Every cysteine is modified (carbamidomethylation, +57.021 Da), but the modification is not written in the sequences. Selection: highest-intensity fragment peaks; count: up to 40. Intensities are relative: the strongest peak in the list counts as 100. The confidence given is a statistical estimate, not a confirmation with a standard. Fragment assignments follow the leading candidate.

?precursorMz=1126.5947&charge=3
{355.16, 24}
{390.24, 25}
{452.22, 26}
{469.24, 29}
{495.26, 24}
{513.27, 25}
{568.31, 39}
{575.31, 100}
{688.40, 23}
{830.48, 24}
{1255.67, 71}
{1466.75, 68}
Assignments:
390.24,y4
575.31,y6
688.40,y7
830.48,y9
1255.67,y13
1466.75,y15
469.24,b5-H2O
568.31,b6-H2O
355.16,internal PEQ
513.27,internal PTNTV
Proposed peptides:
1) QVTASVPTNTVIISATVNDPNPEQAAAIANSVGK | tentative

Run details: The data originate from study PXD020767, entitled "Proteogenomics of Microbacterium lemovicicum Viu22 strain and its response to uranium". Sample from Microbacterium sp. LEw-1055. Recorded for this sample: strain: Viu22. Protein cleavage by trypsin. Instrument: Q Exactive HF.